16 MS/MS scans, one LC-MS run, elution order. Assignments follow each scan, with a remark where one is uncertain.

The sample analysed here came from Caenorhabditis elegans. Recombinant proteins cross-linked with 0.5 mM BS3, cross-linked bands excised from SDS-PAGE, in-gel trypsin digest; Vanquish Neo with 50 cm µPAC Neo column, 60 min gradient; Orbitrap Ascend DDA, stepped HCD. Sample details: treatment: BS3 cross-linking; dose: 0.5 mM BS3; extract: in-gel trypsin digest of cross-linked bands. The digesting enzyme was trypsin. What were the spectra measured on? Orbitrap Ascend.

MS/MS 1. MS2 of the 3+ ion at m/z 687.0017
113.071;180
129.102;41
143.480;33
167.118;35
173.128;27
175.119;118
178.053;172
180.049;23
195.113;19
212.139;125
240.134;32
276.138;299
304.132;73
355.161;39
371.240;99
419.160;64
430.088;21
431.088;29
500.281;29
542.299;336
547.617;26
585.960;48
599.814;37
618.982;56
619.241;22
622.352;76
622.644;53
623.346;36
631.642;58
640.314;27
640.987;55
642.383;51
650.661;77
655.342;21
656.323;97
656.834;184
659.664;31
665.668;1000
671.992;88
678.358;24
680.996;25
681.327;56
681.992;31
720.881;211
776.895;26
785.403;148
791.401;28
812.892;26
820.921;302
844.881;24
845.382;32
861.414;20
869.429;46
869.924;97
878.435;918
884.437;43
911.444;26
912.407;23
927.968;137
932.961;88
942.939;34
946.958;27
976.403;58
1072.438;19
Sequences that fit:
1) (cam)-M(ox)VDAEKNDANIREEPVR - 0.90
Annotation:
y1	175.119
b2-CH4SO	240.134
a2	276.138
b2	304.132
b3-CH4SO	355.161
y3	371.240
b3	419.160
y4	500.281
y9²⁺	542.299
y14³⁺	547.617
y15³⁺	585.960
y10²⁺	599.814
y16³⁺	618.982
b5	619.241
y11²⁺	656.834
parent-CH4SO³⁺	665.668
parent-H2O³⁺	680.996
parent-NH3³⁺	681.327
y12²⁺	720.881
y13-NH3²⁺	776.895
y13²⁺	785.403
y14²⁺	820.921
b14²⁺	844.881
b14²⁺ M+1	845.382
y15-H2O²⁺	869.429
y15-NH3²⁺	869.924
y15²⁺	878.435
b8-CH4SO	912.407
y16²⁺	927.968
b16²⁺	942.939
b8	976.403

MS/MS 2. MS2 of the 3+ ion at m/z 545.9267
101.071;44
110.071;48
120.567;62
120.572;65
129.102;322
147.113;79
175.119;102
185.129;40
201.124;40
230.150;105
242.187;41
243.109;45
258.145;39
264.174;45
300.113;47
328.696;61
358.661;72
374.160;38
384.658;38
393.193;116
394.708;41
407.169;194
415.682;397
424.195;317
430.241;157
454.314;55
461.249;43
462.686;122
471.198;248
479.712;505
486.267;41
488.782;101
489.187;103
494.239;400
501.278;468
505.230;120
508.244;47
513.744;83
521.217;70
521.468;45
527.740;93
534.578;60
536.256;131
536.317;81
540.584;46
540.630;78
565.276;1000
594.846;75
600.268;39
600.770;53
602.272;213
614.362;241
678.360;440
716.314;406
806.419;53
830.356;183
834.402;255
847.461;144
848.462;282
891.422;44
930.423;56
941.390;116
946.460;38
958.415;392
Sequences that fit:
1) (cam)-C(cam)RDLNNQLATAM(ox)R - 0.45
2) C(cam)RD(cam)LNNQLATAM(ox)R - 0.25
Annotation under the best match:
imm(Q)	101.071
y1	175.119
LA internal	185.129
NQ internal	243.109
b5²⁺	358.661
b2	374.160
y3	393.193
y7-H2O²⁺	394.708
b6-NH3²⁺	407.169
b6²⁺	415.682
y4-CH4SO	430.241
b7-NH3²⁺	471.198
b7²⁺	479.712
b3	489.187
y4	494.239
y5-CH4SO	501.278
b8-NH3²⁺	527.740
b8²⁺	536.256
y5	565.276
b4	602.272
y6-CH4SO	614.362
y6	678.360
b5	716.314
y7	806.419
b6	830.356
a7	930.423
b7-NH3	941.390
b7	958.415

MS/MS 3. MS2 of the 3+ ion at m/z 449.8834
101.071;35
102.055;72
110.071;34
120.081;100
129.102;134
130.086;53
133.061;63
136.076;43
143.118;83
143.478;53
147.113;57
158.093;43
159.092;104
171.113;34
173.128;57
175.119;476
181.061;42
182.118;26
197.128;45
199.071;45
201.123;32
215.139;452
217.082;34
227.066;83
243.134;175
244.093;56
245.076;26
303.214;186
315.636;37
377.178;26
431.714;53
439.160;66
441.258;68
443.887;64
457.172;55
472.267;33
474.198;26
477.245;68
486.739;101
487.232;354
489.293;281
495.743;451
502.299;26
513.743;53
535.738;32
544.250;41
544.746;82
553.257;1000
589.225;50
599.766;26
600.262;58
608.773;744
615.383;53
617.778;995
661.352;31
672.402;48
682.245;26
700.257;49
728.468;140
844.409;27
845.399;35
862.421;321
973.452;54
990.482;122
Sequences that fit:
1) IEDQD(-h2o)EFWKR - 0.55
2) IEDQDE(-h2o)FWKR - 0.35
Annotation under the best match:
imm(Q)	101.071
imm(E)	102.055
imm(F)	120.081
y1-NH3	158.093
imm(W)	159.092
y1	175.119
D(-h2o)E-CO internal	199.071
a2	215.139
ED-CO internal	217.082
D(-h2o)E internal	227.066
b2	243.134
DQ internal	244.093
ED internal	245.076
y2	303.214
y6²⁺	431.714
y3-NH3	472.267
y7-H2O²⁺	486.739
y7-NH3²⁺	487.232
y3	489.293
y7²⁺	495.743
y8-H2O²⁺	544.250
y8-NH3²⁺	544.746
y8²⁺	553.257
y9-H2O²⁺	608.773
y9²⁺	617.778
y6-H2O	844.409
y6-NH3	845.399
y6	862.421
y7-NH3	973.452
y7	990.482

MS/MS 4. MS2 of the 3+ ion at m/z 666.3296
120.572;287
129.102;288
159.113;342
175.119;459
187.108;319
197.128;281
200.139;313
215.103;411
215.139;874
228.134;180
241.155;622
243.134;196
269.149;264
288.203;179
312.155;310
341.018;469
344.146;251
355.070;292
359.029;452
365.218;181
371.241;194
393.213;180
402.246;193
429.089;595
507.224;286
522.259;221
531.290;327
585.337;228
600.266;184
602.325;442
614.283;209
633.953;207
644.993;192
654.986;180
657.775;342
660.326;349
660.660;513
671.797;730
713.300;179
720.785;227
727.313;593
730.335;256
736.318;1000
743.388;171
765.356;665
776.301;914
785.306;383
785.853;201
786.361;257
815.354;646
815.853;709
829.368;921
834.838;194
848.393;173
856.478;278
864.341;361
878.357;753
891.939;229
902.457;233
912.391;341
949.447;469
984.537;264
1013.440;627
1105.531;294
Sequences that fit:
1) VDELKGTLQTM(ox)M(diox)AENIR - 0.90
Annotation:
y1	175.119
a2	187.108
b2	215.103
y2	288.203
b3	344.146
y3	402.246
y8²⁺	507.224
y4	531.290
y5	602.325
parent-CH4SO³⁺	644.993
parent-H2O³⁺	660.326
parent-H2O³⁺ M+1	660.660
b7	743.388
y6	765.356
y7-CH4SO	848.393
b8	856.478
y15²⁺	891.939
y7	912.391
y16²⁺	949.447
b9	984.537
y8	1013.440

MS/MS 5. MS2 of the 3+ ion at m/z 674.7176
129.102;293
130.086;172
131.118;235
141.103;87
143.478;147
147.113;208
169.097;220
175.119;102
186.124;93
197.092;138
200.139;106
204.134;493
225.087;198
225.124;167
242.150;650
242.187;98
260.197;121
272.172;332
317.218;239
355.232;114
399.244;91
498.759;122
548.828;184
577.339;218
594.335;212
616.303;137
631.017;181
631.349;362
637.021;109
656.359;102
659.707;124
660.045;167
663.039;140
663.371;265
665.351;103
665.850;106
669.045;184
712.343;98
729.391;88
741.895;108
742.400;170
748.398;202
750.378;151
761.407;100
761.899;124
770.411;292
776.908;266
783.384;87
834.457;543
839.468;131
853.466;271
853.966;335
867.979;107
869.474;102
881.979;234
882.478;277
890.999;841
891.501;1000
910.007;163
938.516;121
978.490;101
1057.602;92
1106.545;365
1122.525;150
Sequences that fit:
1) LQLKQEEIRAD(cam)NGPIIK - 0.55
2) LQLK(cam)QEEIRADNGPIIK - 0.05
Annotation under the best match:
y1-H2O	129.102
y1-NH3	130.086
y1	147.113
b2-NH3	225.124
b2	242.150
y2-H2O	242.187
y2	260.197
b3	355.232
y10²⁺	577.339
y15³⁺	594.335
y16³⁺	637.021
parent-NH3³⁺	669.045
b12²⁺	748.398
y13-H2O²⁺	761.407
y13-NH3²⁺	761.899
y13²⁺	770.411
b13²⁺	776.908
y14²⁺	834.457
b7	869.474
b15²⁺	881.979
y15-NH3²⁺	882.478
y15²⁺	890.999
y15²⁺ M+1	891.501
b16²⁺	938.516

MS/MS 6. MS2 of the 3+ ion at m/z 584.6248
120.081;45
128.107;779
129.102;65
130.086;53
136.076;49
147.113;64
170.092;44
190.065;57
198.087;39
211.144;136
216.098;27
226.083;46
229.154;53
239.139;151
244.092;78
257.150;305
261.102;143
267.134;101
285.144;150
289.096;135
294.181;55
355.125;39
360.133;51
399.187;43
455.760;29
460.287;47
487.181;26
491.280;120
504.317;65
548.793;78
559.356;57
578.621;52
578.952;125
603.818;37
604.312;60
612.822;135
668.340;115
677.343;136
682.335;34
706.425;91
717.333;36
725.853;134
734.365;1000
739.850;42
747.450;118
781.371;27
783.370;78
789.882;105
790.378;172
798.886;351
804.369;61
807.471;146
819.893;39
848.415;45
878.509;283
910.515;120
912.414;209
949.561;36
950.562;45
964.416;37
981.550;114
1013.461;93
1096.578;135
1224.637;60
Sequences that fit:
1) (ac)-LENEQDAYSRPLFK - 0.70
Annotation:
imm(F)	120.081
a1	128.107
y1-H2O	129.102
y1-NH3	130.086
imm(Y)	136.076
y1	147.113
PL internal	211.144
EN-CO internal	216.098
EN-H2O internal	226.083
EN internal	244.092
a2	257.150
b2-H2O	267.134
b2	285.144
y2	294.181
b3	399.187
y7²⁺	455.760
NEQD internal	487.181
y8²⁺	491.280
y4	504.317
y9²⁺	548.793
parent-H2O³⁺	578.621
parent-NH3³⁺	578.952
y10-H2O²⁺	603.818
y10-NH3²⁺	604.312
y10²⁺	612.822
y11-H2O²⁺	668.340
y11²⁺	677.343
y12-NH3²⁺	725.853
y12²⁺	734.365
y6	747.450
y13-H2O²⁺	789.882
y13-NH3²⁺	790.378
y13²⁺	798.886
y7	910.515
y8	981.550
y9	1096.578
y10	1224.637

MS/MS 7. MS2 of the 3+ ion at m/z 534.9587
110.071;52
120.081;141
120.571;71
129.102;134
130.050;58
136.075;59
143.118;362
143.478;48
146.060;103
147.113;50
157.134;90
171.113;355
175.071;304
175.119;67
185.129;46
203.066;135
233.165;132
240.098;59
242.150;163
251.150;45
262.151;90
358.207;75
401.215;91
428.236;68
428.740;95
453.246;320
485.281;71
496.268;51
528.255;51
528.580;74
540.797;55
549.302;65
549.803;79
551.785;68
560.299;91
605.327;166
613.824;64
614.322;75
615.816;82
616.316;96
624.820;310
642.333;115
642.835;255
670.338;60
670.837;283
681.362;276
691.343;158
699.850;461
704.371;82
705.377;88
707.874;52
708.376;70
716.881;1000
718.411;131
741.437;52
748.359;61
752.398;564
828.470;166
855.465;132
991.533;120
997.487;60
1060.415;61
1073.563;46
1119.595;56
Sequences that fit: no reliable match

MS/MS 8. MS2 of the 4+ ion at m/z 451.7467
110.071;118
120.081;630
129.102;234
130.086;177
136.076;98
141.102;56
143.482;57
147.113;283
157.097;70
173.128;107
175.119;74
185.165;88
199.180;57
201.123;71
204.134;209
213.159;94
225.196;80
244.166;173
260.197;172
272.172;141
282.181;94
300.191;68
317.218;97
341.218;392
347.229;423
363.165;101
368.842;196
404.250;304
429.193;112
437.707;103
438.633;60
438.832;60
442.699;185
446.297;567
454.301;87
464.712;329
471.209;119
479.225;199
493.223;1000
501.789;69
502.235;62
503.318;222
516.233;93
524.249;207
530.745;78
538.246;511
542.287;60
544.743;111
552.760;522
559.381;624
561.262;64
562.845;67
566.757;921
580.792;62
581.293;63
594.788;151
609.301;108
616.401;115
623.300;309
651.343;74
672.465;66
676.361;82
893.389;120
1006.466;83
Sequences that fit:
1) YDEKEDLLNVQIPPK selected as M+3 - 0.80
Annotation:
y1-H2O	129.102
y1-NH3	130.086
imm(Y)	136.076
y1	147.113
y2	244.166
y3	341.218
y4	454.301
b7	893.389
b8	1006.466

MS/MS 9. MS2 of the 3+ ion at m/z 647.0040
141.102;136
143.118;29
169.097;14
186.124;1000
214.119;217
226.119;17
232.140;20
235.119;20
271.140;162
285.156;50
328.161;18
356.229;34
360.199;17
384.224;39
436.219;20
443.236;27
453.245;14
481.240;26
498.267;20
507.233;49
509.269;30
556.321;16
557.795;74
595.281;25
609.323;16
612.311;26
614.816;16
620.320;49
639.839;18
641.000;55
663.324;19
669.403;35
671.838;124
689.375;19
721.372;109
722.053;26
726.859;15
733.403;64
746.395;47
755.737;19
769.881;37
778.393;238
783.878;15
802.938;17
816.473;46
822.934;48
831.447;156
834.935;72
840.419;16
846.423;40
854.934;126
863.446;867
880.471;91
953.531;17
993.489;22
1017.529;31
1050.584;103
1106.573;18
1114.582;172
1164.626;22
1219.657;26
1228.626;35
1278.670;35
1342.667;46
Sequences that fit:
1) (cam)-GVGLNVNNPHFLIM(ox)QGR - 0.60
Annotation:
a2	186.124
b2	214.119
y2	232.140
PH internal	235.119
b3	271.140
GLN internal	285.156
NVN internal	328.161
a4	356.229
y3	360.199
b4	384.224
y4-CH4SO	443.236
b5-NH3	481.240
b5	498.267
y4	507.233
y8²⁺	509.269
y5-CH4SO	556.321
y9²⁺	557.795
y10²⁺	614.816
y5	620.320
y11-CH4SO²⁺	639.839
parent-H2O³⁺	641.000
y11-NH3²⁺	663.324
y6-CH4SO	669.403
y11²⁺	671.838
y12-CH4SO²⁺	689.375
y12²⁺	721.372
y6	733.403
y13-CH4SO²⁺	746.395
y13-NH3²⁺	769.881
y13²⁺	778.393
y14-CH4SO²⁺	802.938
y7-CH4SO	816.473
y15-CH4SO²⁺	831.447
y14²⁺	834.935
y15-NH3²⁺	854.934
y15²⁺	863.446
y7	880.471
y8-CH4SO	953.531
y8	1017.529
y9-CH4SO	1050.584
y9	1114.582
y10-CH4SO	1164.626
y10	1228.626
y11-CH4SO	1278.670
y11	1342.667

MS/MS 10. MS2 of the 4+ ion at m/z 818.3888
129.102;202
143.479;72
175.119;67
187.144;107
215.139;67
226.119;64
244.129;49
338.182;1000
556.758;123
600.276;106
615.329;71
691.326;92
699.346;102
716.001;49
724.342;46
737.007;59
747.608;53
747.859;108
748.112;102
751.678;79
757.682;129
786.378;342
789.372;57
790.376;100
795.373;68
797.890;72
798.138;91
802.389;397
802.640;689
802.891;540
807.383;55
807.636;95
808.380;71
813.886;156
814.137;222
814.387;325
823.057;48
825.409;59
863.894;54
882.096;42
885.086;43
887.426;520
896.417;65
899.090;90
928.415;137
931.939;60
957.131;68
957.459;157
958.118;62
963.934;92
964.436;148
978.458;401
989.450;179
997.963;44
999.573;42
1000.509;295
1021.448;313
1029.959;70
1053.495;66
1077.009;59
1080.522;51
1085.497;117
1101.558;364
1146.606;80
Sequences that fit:
1) (+26)-AADDRNETGRPATPTM(ox)EADKTLTSVFDYR - 0.30
Annotation:
y1	175.119
TL-CO internal	187.144
TL internal	215.139
DK internal	244.129
y2	338.182
b10²⁺	556.758
y4	600.276
y10²⁺	615.329
b13²⁺	691.326
y5	699.346
y26⁴⁺	747.608
y26⁴⁺ M+1	747.859
y26⁴⁺ M+2	748.112
b21³⁺	757.682
y6	786.378
b15²⁺	790.376
b22³⁺	795.373
parent-CH4SO⁴⁺	802.389
parent-CH4SO⁴⁺ M+1	802.640
parent-CH4SO⁴⁺ M+2	802.891
parent-H2O⁴⁺	813.886
parent-NH3⁴⁺	814.137
parent-NH3⁴⁺ M+1	814.387
b16²⁺	863.894
y7	887.426
b17²⁺	928.415
b18²⁺	963.934
b18²⁺ M+1	964.436
b27³⁺	978.458
y8	1000.509
b19²⁺	1021.448
b20²⁺	1085.497
y9	1101.558

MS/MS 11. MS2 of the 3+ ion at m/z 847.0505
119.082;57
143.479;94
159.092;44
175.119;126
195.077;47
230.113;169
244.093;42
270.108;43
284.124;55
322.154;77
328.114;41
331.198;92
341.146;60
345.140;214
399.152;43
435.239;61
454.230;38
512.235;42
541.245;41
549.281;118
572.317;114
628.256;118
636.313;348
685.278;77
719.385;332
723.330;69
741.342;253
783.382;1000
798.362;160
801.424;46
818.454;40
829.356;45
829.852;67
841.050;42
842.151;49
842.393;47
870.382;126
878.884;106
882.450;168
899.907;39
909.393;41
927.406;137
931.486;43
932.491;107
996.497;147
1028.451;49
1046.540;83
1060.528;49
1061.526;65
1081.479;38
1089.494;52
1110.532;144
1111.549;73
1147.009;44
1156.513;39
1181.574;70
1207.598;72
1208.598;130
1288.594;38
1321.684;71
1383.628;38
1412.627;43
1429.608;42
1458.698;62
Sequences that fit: unassigned

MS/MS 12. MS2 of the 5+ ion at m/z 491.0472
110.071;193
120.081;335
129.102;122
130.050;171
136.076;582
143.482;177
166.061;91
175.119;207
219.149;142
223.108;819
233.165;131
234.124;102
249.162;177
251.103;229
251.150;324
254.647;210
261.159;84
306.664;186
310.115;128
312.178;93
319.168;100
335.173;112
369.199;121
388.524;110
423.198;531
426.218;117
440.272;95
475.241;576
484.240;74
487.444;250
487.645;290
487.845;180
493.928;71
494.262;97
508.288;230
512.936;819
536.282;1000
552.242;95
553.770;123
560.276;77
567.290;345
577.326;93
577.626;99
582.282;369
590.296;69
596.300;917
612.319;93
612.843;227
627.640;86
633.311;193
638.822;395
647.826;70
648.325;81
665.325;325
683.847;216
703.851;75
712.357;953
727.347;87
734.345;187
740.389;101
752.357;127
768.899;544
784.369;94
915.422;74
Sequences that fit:
1) IHGDLESYIFLH(cam)ELDGDKHR - 0.45
2) IHGDLESYIFLHELD(cam)GDKHR - 0.20
3) IHGDLESYIFLHE(cam)LDGDKHR - 0.20
Annotation under the best match:
imm(H)	110.071
imm(F)	120.081
imm(Y)	136.076
y1	175.119
SY-CO internal	223.108
IF-CO internal	233.165
SY internal	251.103
b2	251.150
IF internal	261.159
y5²⁺	306.664
HGD internal	310.115
y2	312.178
y9³⁺	388.524
b4	423.198
y10³⁺	426.218
y3	440.272
y11³⁺	475.241
parent-H2O⁵⁺	487.444
parent-NH3⁵⁺	487.645
parent-NH3⁵⁺ M+1	487.845
a5	508.288
y12³⁺	512.936
b5	536.282
H(cam)ELD internal	552.242
y13³⁺	567.290
y9²⁺	582.282
y14³⁺	596.300
y5	612.319
y10²⁺	638.822
b6	665.325
y11²⁺	712.357
y6	727.347
b7	752.357
y12²⁺	768.899
b8	915.422

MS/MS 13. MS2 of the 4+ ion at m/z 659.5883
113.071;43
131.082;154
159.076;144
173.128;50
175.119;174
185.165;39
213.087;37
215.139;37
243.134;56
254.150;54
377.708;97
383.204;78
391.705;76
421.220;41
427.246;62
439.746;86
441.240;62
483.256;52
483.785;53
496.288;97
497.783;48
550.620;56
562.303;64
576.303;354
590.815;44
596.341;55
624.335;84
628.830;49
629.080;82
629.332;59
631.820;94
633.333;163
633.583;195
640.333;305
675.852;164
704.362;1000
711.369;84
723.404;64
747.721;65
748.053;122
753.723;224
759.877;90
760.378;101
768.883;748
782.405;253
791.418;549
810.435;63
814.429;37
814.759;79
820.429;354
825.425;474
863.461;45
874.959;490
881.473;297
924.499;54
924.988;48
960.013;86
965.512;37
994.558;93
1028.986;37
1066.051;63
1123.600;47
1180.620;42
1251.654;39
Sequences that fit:
1) ASIQE(cam)MAVVLEGAQC(cam)IIGYRVDR - 0.45
2) ASIQEM(cam)AVVLEGAQC(cam)IIGYRVDR - 0.25
Annotation under the best match:
a2	131.082
b2	159.076
y1	175.119
LE-CO internal	215.139
LE internal	243.134
b3-H2O	254.150
y6²⁺	383.204
y7²⁺	439.746
y8²⁺	496.288
y14³⁺	550.620
y9²⁺	576.303
y10-NH3²⁺	631.820
y10²⁺	640.333
y11²⁺	675.852
y12²⁺	704.362
y13-H2O²⁺	759.877
y13-H2O²⁺ M+1	760.378
y13²⁺	768.883
y14²⁺	825.425
y15²⁺	874.959
y16²⁺	924.499
y17²⁺	960.013

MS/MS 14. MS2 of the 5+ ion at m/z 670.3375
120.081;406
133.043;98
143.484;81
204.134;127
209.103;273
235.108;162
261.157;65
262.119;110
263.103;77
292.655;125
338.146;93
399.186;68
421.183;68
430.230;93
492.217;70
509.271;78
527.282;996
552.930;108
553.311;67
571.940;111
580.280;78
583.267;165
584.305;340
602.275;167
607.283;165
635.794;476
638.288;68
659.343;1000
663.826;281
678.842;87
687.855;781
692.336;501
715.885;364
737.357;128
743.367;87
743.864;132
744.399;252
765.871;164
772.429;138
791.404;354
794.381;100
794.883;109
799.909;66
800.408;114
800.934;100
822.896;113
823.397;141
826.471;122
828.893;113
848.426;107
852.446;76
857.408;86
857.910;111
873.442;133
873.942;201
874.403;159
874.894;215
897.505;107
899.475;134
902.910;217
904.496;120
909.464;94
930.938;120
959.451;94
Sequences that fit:
1) AHESVNK(cam)DFGQIFNC(cam)LLPDAHASLVPPEGK - 0.55
2) AHESVNKD(cam)FGQIFNC(cam)LLPDAHASLVPPEGK - 0.15
Annotation under the best match:
imm(F)	120.081
imm(C(cam))	133.043
y2	204.134
b2	209.103
DF-CO internal	235.108
FN internal	262.119
DF internal	263.103
b3	338.146
PDAH internal	421.183
y4	430.230
PDAHA internal	492.217
y5-H2O	509.271
y5	527.282
b15³⁺	602.275
b11²⁺	635.794
b6	638.288
y13²⁺	659.343
b12²⁺	692.336
y14²⁺	715.885
b13²⁺	765.871
y15²⁺	772.429
b14²⁺	822.896
b14²⁺ M+1	823.397
y8	826.471
y16²⁺	852.446
y9	897.505
b15²⁺	902.910
y17²⁺	909.464
b16²⁺	959.451

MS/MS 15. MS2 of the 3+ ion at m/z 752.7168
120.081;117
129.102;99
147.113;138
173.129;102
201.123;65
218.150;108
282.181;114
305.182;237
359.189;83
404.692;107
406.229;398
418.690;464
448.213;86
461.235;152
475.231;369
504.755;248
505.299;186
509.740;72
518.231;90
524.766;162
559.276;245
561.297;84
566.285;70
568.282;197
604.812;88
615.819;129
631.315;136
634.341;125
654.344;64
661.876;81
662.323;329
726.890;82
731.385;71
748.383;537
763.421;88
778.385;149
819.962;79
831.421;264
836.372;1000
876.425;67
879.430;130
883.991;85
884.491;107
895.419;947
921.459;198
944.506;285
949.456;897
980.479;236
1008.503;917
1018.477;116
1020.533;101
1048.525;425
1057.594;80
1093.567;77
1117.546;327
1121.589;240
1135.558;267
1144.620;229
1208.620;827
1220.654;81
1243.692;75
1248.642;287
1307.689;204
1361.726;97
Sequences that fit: none found

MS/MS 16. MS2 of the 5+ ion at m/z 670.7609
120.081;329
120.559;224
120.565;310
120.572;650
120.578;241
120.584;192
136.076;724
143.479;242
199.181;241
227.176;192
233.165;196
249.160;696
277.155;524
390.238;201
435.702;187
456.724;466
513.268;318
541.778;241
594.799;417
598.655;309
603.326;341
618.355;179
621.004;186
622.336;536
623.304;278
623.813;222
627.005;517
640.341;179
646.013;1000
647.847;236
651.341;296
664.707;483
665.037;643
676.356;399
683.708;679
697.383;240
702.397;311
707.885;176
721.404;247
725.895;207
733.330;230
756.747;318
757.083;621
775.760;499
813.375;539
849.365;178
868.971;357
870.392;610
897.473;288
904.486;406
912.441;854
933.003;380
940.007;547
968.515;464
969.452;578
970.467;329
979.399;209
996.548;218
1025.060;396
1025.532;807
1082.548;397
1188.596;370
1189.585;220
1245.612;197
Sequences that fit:
1) DRPSVEEVIYLLAATELVHVDSDK(cam)NKVPR - 0.10
2) DRPSVEEVIYLLAATELVHVDSDKNK(cam)VPR - 0.10
3) DRPSVEEVIYLLAATELVH(cam)VDSDKNKVPR - 0.10
Annotation under the best match:
imm(Y)	136.076
LL-CO internal	199.181
LL internal	227.176
IY-CO internal	249.160
IY internal	277.155
IYL internal	390.238
b8²⁺	456.724
b9²⁺	513.268
b10²⁺	594.799
y15³⁺	598.655
y16³⁺	622.336
y17³⁺	646.013
b11²⁺	651.341
y11²⁺	676.356
y18³⁺	683.708
b12²⁺	707.885
y19³⁺	721.404
y12²⁺	725.895
y20³⁺	775.760
b7	813.375
y15²⁺	897.473
b8	912.441
y16²⁺	933.003
y17²⁺	968.515
y18²⁺	1025.060
b9	1025.532
b10	1188.596